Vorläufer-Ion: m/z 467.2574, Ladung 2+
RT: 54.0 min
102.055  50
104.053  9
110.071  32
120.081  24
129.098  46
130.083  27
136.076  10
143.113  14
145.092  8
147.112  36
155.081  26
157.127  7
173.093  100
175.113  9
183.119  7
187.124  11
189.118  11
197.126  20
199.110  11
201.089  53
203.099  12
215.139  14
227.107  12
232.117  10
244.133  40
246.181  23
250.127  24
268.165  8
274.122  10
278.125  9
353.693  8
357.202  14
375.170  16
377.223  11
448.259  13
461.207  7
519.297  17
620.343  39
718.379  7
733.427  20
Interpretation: AEITAAMVK
Certainty: very strong
Modifications: none
Theoretical neutral mass: 932.5001 Da
Share of listed intensity explained: 48%
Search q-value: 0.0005
Protein: Elongation factor Ts (tsf, A8FMN7)
Organism: Campylobacter jejuni
Marked peaks: 147.11 (y1) | 246.18 (y2) | 377.22 (y3) | 448.26 (y4) | 519.30 (y5) | 620.34 (y6) | 733.43 (y7) | 201.09 (b2) | 173.09 (a2) | 274.12 (internal AAM) | 375.17 (internal TAAM) | 102.06 (imm E) | 104.05 (imm M)

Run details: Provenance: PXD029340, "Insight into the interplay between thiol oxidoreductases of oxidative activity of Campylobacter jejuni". The analysed material came from Campylobacter jejuni subsp. jejuni 81116. Recorded for this sample: strain: 81116; genome: CP000814; material: cells; extract: periplasmic proteins (osmotic shock, TCA precipitation); medium: BHI with 5% fetal bovine serum; time: 16-18 h; setting: microaerobic, 37 °C. The sample was digested using trypsin. The spectra were recorded on Q Exactive.